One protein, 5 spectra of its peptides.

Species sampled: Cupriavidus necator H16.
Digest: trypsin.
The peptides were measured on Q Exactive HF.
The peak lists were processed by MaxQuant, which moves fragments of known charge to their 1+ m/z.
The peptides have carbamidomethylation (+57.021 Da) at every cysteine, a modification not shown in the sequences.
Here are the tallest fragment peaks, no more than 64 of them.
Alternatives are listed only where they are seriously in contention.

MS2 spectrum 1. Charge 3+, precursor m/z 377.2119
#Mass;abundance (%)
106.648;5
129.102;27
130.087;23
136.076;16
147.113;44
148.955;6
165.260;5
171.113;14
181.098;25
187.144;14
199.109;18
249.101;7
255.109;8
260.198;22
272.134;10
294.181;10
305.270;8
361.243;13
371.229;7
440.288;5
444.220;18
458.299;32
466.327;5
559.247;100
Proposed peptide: DRTADIPTLK 99%
Marked peaks:
ion	m/z
y(1)-H2O	129.10
y(1)-NH3	130.09
y(1)	147.11
PT-CO internal	171.11
PT-H2O internal	181.10
PT internal	199.11
b(2)-NH3	255.11
y(2)	260.20
b(2)	272.13
y(3)	361.24
y(4)-H2O	440.29
b(4)	444.22
y(4)	458.30
b(5)	559.25

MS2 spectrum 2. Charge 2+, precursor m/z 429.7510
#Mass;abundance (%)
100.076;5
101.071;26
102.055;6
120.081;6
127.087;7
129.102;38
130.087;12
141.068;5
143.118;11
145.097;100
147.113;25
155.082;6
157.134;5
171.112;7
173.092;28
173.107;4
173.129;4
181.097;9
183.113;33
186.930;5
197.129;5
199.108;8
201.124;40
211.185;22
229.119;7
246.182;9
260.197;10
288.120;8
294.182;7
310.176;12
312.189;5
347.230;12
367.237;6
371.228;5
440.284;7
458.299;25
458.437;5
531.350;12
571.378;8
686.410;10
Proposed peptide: TADIPTLK 99%
Marked peaks:
ion	m/z
y(1)-H2O	129.10
y(1)-NH3	130.09
a(2)	145.10
y(1)	147.11
b(2)-H2O	155.08
PT-CO internal	171.11
b(2)	173.09
PT-H2O internal	181.10
PT internal	199.11
DI-CO internal	201.12
DI internal	229.12
y(2)	260.20
b(3)	288.12
y(4)-H2O	440.28
y(4)	458.30
y(5)	571.38
y(6)	686.41

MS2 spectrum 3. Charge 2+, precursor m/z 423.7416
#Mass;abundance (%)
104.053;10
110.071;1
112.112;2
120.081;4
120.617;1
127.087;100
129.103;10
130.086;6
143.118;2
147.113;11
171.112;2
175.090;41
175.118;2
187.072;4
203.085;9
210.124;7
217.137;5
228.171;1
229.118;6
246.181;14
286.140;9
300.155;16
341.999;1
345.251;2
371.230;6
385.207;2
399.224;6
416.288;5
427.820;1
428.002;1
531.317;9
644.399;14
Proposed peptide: AMIDAVVK 99%
Marked peaks:
ion	m/z
imm M	104.05
y(1)-H2O	129.10
y(1)-NH3	130.09
y(1)	147.11
a(2)	175.09
b(2)	203.09
y(2)-H2O	228.17
y(2)	246.18
DAV internal	286.14
IDA internal	300.16
y(3)	345.25
DAVV internal	385.21
IDAV internal	399.22
y(4)	416.29
y(5)	531.32
y(6)	644.40

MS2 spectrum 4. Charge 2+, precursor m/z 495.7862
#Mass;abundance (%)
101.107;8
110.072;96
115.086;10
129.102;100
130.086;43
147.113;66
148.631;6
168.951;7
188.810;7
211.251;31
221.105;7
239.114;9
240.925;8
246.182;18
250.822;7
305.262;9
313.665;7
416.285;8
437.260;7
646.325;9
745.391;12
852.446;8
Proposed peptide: KAM(+15.99)IDAVVK 99%
Marked peaks:
ion	m/z
a(1)	101.11
y(1)-H2O	129.10
y(1)-NH3	130.09
y(1)	147.11
y(2)	246.18
y(4)	416.29
b(6)	646.33
b(7)	745.39

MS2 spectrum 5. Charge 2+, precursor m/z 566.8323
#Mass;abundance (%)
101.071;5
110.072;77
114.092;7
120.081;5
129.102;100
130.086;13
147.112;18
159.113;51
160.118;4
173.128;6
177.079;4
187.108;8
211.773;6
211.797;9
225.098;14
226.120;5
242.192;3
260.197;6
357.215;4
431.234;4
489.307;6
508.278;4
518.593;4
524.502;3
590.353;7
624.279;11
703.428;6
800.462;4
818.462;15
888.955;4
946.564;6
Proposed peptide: SVKDLTTQLK 99%
Marked peaks:
ion	m/z
imm Q	101.07
y(1)-H2O	129.10
y(1)-NH3	130.09
y(1)	147.11
a(2)	159.11
a(2) isotope	160.12
b(2)	187.11
y(2)	260.20
KDL internal	357.22
y(4)	489.31
y(5)	590.35
y(6)	703.43
y(7)-H2O	800.46
y(7)	818.46
y(8)	946.56

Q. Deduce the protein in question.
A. Probable extra-cytoplasmic solute receptor,putative component of transport system, tripartite tricarboxylate transport (TTT) family (H16_A3718, Q0K5E7).

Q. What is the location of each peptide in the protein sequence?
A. SVKDLTTQLK (139-148), DRTADIPTLK (231-240), TADIPTLK (233-240), KAMIDAVVK (266-274), AMIDAVVK (267-274).

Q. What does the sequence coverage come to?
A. Sequence coverage is 9% (29 of 322 residues).